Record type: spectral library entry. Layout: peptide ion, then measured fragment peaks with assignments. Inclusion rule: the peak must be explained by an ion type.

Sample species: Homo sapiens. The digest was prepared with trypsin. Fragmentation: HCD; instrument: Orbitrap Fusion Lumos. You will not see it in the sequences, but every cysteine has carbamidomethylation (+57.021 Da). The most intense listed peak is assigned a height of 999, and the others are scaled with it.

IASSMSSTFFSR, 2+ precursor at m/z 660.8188
(120.080, 215) immonium F,
(157.133, 309) a(2),
(175.118, 223) y(1),
(185.128, 388) b(2),
(556.287, 116) y(4),
(657.336, 128) y(5),
(744.367, 279) y(6),
(831.399, 848) y(7),
(962.445, 348) y(8),
(1049.472, 386) y(9),
(1136.503, 999) y(10),
(1207.540, 318) y(11)
Probability: 99%

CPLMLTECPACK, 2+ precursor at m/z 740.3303
(129.102, 71) y(1)-H2O,
(133.043, 122) a(1),
(147.113, 82) y(1),
(183.149, 65) internal-PL-CO,
(211.144, 97) internal-PL,
(230.095, 106) a(2),
(245.131, 62) internal-LM,
(258.091, 144) b(2),
(307.143, 224) y(2),
(329.128, 64) internal-CPA,
(342.184, 87) internal-PLM,
(371.175, 999) b(3),
(474.220, 75) a(4),
(475.233, 582) y(4),
(502.215, 268) b(4),
(587.304, 79) a(5),
(615.299, 118) b(5),
(635.263, 265) y(5),
(660.311, 95) y(11)²⁺,
(731.322, 226) precursor-H2O²⁺,
(764.306, 198) y(6),
(865.353, 722) y(7),
(978.437, 866) y(8),
(1005.421, 69) b(8),
(1109.477, 594) y(9),
(1222.561, 280) y(10)
Probability: 99%

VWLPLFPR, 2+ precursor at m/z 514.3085
(159.092, 19) immonium W,
(175.119, 19) y(1),
(183.149, 23) internal-LP-CO,
(211.144, 20) internal-LP,
(255.145, 33) y(2)-NH3,
(258.160, 200) a(2),
(272.174, 40) y(2),
(286.155, 561) b(2),
(300.171, 17) internal-WL,
(315.192, 172) y(5)²⁺,
(358.211, 11) internal-PLF,
(371.734, 24) y(6)²⁺,
(399.239, 37) b(3),
(419.240, 38) y(3),
(532.324, 48) y(4),
(612.351, 16) y(5)-NH3,
(629.376, 999) y(5),
(725.435, 15) y(6)-NH3,
(742.460, 470) y(6),
(928.539, 48) y(7)
Probability: 99%

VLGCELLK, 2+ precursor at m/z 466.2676
(129.102, 63) y(1)-H2O,
(130.086, 27) y(1)-NH3,
(133.043, 32) immonium C(cam),
(147.113, 59) y(1),
(185.165, 592) a(2),
(213.160, 107) b(2),
(218.059, 60) internal-GC,
(331.143, 168) internal-LGC,
(502.323, 44) y(4),
(662.353, 34) y(5),
(719.375, 999) y(6),
(832.458, 221) y(7)
Probability: 99%